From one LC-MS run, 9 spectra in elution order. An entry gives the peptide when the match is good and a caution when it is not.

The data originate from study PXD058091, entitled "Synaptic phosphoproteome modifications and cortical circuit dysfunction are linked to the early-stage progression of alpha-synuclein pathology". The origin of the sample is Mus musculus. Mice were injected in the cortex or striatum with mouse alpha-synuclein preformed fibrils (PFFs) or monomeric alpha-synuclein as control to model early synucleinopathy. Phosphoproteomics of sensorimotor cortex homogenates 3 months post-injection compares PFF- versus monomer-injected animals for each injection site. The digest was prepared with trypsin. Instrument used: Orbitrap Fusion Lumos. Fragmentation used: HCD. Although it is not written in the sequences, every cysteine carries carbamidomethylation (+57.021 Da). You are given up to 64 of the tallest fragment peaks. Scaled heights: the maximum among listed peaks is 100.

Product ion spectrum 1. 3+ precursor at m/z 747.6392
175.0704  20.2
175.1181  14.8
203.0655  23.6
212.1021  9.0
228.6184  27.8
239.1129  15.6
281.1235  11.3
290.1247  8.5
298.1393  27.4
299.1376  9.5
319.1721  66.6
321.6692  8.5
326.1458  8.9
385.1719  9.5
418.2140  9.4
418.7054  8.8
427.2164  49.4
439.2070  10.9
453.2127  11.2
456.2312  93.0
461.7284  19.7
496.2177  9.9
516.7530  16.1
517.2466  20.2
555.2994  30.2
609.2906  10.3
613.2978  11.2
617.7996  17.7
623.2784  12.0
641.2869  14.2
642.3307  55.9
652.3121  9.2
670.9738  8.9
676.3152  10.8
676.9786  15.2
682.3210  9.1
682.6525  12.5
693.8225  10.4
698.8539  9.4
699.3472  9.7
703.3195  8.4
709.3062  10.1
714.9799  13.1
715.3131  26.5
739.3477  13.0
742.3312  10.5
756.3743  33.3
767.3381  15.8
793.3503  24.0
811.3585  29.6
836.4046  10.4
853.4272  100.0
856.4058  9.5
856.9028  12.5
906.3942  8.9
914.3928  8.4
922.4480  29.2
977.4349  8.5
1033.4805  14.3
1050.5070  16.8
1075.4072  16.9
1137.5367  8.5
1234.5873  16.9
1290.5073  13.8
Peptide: DSLSTHTS[Phospho]PSQS[Phospho]PNSVHGSR, probability 95%
Formula: C83H135N29O40P2 | Bond coverage: 10 of 19 | Species: Mus musculus | Precursor neutral mass: 2239.896 Da
Peak labels: 175.1181 y1, 319.1721 y3, 456.2312 y4, 228.6184 y4++, 555.2994 y5, 642.3307 y6, 321.6692 y6++, 756.3743 y7, 853.4272 y8, 427.2164 y8++, 203.0655 b2, 641.2869 b6, 742.3312 b7, 439.2070 y4-NH3, 739.3477 y7-NH3, 836.4046 y8-NH3, 418.2140 y8-H2O++, 418.7054 y8-NH3++, 922.4480 y9-H3PO4, 461.7284 y9-H3PO4++, 1050.5070 y10-H3PO4, 1137.5367 y11-H3PO4, 1234.5873 y12-H3PO4, 617.7996 y12-H3PO4++, 914.3928 y17-H3PO4++, 298.1393 b3-H2O, 385.1719 b4-H2O, 623.2784 b6-H2O, 811.3585 b8-H3PO4, 1075.4072 b10-H2O, 1290.5073 b12-H3PO4, 175.0704 a2, 714.9799 precursor-H3PO4+++, 212.1021 PN internal, 239.1129 TH internal, 326.1458 STH internal, 715.3131 precursor-H3PO4+++ 13C

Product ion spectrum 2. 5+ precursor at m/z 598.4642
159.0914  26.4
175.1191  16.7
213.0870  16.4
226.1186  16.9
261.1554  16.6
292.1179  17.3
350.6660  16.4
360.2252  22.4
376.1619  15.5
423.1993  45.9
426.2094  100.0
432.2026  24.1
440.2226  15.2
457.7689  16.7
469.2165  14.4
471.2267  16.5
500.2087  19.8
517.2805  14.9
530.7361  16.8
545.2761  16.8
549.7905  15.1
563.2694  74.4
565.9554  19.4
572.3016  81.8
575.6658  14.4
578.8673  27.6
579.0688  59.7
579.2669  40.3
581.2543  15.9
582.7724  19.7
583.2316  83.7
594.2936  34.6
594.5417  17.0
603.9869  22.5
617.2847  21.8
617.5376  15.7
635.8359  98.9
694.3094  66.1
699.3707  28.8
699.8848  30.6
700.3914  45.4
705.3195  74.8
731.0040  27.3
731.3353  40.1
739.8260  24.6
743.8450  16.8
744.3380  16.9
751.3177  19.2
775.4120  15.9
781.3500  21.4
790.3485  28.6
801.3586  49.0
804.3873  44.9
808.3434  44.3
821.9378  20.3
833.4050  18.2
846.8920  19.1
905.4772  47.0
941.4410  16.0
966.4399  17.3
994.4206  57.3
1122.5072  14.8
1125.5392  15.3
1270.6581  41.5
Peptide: RGPDHHFS[Phospho]GSTKDVSEETHVCLPCR, probability 60% or RGPDHHFSGS[Phospho]TKDVSEETHVCLPCR, probability 35%
These differ only in where the modification sits.
Species: Mus musculus | Precursor neutral mass: 2987.285 Da
Peak labels (first sequence): 175.1191 y1, 432.2026 y3, 705.3195 y5, 804.3873 y6, 941.4410 y7, 471.2267 y7++, 743.8450 y12++, 426.2094 b4, 563.2694 b5, 350.6660 b6++, 530.7361 b10-H3PO4++, 578.8673 precursor-H3PO4^5, 579.0688 precursor-H3PO4^5 13C, 579.2669 precursor-H3PO4^5 13C2

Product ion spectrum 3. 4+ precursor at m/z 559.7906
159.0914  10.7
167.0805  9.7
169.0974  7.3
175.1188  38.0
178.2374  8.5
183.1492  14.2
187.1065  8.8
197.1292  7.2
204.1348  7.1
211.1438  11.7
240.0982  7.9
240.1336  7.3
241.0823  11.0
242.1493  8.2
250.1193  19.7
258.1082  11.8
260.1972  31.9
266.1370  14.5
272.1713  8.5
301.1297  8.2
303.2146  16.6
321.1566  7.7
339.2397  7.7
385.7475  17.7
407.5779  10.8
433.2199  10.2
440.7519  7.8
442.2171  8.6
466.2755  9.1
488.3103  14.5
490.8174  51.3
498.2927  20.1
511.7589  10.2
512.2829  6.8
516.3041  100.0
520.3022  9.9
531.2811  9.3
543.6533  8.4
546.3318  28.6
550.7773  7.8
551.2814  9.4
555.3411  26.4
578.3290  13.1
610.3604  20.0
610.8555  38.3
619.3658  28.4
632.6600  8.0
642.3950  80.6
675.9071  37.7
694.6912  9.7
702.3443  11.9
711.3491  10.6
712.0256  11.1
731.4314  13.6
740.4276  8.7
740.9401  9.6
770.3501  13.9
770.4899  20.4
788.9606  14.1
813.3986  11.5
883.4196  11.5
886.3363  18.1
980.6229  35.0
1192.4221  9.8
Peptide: NYKSS[Phospho]PEIQEPIKPLEKR, probability 65% or NYKS[Phospho]SPEIQEPIKPLEKR, probability 15% or NY[Phospho]KSSPEIQEPIKPLEKR, probability 15%
These differ only in where the modification sits.
Species: Mus musculus | Precursor neutral mass: 2235.133 Da
Peak labels (first sequence): 175.1188 y1, 303.2146 y2, 642.3950 y5, 770.4899 y6, 385.7475 y6++, 980.6229 y8, 490.8174 y8++, 555.3411 y9++, 619.3658 y10++, 675.9071 y11++, 740.4276 y12++, 788.9606 y13++, 531.2811 y17++++, 886.3363 b7, 546.3318 y9-H2O++, 610.3604 y10-H2O++, 610.8555 y10-NH3++, 731.4314 y12-H2O++, 250.1193 a2, 183.1492 PI-CO internal, 211.1438 PI internal, 240.0982 QE-H2O internal, 242.1493 IQ internal, 258.1082 QE internal, 339.2397 PIK internal

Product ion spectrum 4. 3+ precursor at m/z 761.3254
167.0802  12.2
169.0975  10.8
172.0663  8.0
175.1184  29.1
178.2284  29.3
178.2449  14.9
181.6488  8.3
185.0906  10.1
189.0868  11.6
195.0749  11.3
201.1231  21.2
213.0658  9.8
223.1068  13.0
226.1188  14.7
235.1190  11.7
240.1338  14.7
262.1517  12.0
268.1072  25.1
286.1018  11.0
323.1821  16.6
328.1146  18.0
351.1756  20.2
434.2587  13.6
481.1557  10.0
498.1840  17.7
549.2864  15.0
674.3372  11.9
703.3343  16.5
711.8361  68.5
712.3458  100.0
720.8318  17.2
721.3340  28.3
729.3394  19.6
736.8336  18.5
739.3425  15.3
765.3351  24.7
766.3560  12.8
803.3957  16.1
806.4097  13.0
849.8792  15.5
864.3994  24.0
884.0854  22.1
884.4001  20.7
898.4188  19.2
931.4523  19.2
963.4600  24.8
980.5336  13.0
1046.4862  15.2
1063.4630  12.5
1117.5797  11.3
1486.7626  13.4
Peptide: TSDLS[Phospho]PEGSPMHVVCSQQSR, probability 85%
Formula: C88H145N28O37PS2 | Bond coverage: 8 of 19 | Species: Mus musculus | Precursor neutral mass: 2280.954 Da
Peak labels: 175.1184 y1, 262.1517 y2, 765.3351 y6, 864.3994 y7, 963.4600 y8, 736.8336 y13++, 849.8792 y15++, 189.0868 b2, 884.4001 y16-H3PO4++, 286.1018 b3-H2O

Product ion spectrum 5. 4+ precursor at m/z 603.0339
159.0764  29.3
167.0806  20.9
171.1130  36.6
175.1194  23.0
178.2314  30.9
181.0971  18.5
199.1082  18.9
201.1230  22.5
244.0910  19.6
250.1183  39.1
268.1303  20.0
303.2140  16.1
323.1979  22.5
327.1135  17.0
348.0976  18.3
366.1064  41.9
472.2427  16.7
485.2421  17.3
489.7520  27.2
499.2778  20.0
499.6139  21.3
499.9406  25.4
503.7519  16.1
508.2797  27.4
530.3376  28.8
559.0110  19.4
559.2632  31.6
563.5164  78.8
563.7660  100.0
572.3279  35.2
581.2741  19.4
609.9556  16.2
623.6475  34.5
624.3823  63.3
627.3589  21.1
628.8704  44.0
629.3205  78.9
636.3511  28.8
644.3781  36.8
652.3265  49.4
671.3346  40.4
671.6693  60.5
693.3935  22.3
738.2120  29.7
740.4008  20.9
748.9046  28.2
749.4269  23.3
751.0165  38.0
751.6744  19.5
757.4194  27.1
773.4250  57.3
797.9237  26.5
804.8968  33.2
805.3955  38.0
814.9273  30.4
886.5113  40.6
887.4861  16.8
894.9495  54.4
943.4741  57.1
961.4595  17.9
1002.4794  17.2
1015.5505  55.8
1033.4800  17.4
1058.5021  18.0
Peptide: SAPTS[Phospho]PCDQELKELENNIRK, probability 80% or SAPT[Phospho]SPCDQELKELENNIRK, probability 10%
These differ only in where the modification sits.
Species: Mus musculus | Precursor neutral mass: 2408.106 Da
Peak labels (first sequence): 303.2140 y2, 530.3376 y4, 644.3781 y5, 773.4250 y6, 886.5113 y7, 1015.5505 y8, 508.2797 y8++, 572.3279 y9++, 628.8704 y10++, 693.3935 y11++, 757.4194 y12++, 814.9273 y13++, 894.9495 y14++, 943.4741 y15++, 629.3205 y15+++, 751.0165 y18+++, 563.5164 y18++++, 581.2741 y19++++, 159.0764 b2, 627.3589 y5-NH3, 499.2778 y8-H2O++, 748.9046 y12-NH3++, 348.0976 PTS[Phospho]-H2O internal, 366.1064 PTS[Phospho] internal, 738.2120 PTS[Phospho]PCD internal, 563.7660 y18++++ 13C

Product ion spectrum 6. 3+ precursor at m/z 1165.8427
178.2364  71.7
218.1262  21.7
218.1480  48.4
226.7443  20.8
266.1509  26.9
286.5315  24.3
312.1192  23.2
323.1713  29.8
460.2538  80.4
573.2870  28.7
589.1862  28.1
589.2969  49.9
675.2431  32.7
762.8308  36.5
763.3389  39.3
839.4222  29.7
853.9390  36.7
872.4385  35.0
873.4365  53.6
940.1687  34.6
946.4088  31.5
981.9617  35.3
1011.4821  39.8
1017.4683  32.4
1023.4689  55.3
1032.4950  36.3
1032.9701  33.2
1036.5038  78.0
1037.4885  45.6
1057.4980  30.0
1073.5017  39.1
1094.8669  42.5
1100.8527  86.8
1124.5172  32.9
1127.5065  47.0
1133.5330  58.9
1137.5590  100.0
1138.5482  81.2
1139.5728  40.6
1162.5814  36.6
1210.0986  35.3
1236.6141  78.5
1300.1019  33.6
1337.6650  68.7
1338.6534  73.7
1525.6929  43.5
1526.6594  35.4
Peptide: YSGHDDLIRS[Phospho]DVS[Phospho]DISTHTVTYGNIEGNAAK, probability 30% or YSGHDDLIRS[Phospho]DVSDIS[Phospho]THTVTYGNIEGNAAK, probability 25% or YSGHDDLIRSDVS[Phospho]DIS[Phospho]THTVTYGNIEGNAAK, probability 20%
These differ only in where the modification sits.
Precursor neutral mass: 3494.506 Da
Peak labels (first sequence): 218.1480 y2, 460.2538 y5, 589.2969 y6, 873.4365 y9, 1036.5038 y10, 1137.5590 y11, 1236.6141 y12, 1337.6650 y13, 675.2431 b6, 1057.4980 b9, 1127.5065 y21-H2O++

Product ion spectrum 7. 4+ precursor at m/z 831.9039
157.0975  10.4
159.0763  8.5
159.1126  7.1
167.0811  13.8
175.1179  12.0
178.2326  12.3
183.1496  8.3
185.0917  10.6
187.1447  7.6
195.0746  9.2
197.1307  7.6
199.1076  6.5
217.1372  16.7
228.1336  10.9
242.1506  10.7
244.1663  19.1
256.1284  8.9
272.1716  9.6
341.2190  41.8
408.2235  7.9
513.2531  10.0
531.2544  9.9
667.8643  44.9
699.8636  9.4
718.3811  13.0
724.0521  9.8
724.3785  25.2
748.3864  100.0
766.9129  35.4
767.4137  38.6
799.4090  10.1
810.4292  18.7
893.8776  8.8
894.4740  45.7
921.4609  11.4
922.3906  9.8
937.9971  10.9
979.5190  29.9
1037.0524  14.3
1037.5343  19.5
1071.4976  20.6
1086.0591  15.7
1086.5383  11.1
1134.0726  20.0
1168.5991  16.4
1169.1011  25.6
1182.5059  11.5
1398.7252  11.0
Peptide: MLSVQCATPS[Phospho]PPTSPASPTPPVNPLSSDRPR, probability 70% or MLSVQCAT[Phospho]PSPPTSPASPTPPVNPLSSDRPR, probability 5%
These differ only in where the modification sits.
Precursor neutral mass: 3323.586 Da
Peak labels (first sequence): 175.1179 y1, 272.1716 y2, 667.8643 y12++, 718.3811 y13++, 766.9129 y14++, 810.4292 y15++, 894.4740 y17++, 937.9971 y18++, 1037.0524 y20++, 724.0521 y21+++, 979.5190 y19-H2O++, 1168.5991 y23-H3PO4++, 217.1372 a2, 256.1284 SPA internal, 408.2235 PPVN internal, 767.4137 y14++ 13C, 1169.1011 y23-H3PO4++ 13C

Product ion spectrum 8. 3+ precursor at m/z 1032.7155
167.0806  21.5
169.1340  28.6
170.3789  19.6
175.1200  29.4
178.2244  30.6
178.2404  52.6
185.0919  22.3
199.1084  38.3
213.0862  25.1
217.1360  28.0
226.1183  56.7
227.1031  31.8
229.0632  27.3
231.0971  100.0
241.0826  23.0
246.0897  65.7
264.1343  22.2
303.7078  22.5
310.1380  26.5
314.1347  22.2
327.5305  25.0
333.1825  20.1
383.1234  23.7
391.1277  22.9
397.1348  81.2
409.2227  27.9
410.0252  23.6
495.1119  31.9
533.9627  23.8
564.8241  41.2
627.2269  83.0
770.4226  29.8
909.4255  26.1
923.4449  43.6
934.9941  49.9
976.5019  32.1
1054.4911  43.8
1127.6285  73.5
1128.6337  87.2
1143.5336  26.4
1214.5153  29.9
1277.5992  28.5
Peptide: GHLTSLQDAMCETMEGQLS[Phospho]SDPDS[Phospho]DPD, probability 30% or GHLTSLQDAMCETMEGQLSS[Phospho]DPDS[Phospho]DPD, probability 15% or GHLTSLQDAMCET[Phospho]MEGQLSSDPDS[Phospho]DPD, probability 10%
These differ only in where the modification sits.
Precursor neutral mass: 3095.125 Da
Peak labels (first sequence): 231.0971 y2, 409.2227 b4, 923.4449 b9, 1054.4911 b10, 1214.5153 b11, 213.0862 y2-H2O, 495.1119 y4-H2O, 627.2269 y6-H3PO4, 391.1277 CET internal

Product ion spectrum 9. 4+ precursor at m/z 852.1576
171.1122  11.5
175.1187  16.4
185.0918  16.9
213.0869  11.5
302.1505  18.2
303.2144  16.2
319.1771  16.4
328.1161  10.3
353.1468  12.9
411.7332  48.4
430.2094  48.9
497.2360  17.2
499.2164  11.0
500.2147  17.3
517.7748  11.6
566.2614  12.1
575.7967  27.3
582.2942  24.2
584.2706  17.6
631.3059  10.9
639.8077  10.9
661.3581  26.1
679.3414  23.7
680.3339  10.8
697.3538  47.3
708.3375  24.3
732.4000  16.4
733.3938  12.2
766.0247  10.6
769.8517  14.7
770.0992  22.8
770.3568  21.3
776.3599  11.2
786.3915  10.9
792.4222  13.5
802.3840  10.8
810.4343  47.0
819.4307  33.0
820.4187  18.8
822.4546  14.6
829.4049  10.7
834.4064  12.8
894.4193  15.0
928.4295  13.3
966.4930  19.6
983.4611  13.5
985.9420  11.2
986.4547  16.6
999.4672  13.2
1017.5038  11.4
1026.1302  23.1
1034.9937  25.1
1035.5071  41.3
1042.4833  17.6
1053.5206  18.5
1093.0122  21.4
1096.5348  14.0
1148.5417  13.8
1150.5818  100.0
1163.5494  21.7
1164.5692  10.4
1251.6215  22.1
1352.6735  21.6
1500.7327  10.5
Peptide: LGGS[Phospho]AESLIPGFQPTQGDAFTTPSFSAGTAEKR, probability 65% or LGGSAES[Phospho]LIPGFQPTQGDAFTTPSFSAGTAEKR, probability 30%
These differ only in where the modification sits.
Species: Mus musculus | Precursor neutral mass: 3404.601 Da
Peak labels (first sequence): 175.1187 y1, 303.2144 y2, 661.3581 y6, 732.4000 y7, 819.4307 y8, 966.4930 y9, 1053.5206 y10, 1150.5818 y11, 575.7967 y11++, 1251.6215 y12, 1352.6735 y13, 986.4547 y19++, 1034.9937 y20++, 171.1122 b2, 1035.5071 y10-H2O, 834.4064 y16-H2O++, 1163.5494 y22-H2O++, 497.2360 b6-H3PO4, 584.2706 b7-H3PO4, 697.3538 b8-H3PO4, 810.4343 b9-H3PO4, 185.0918 PS internal, 302.1505 PGF internal, 430.2094 PGFQ internal, 499.2164 PTQGD internal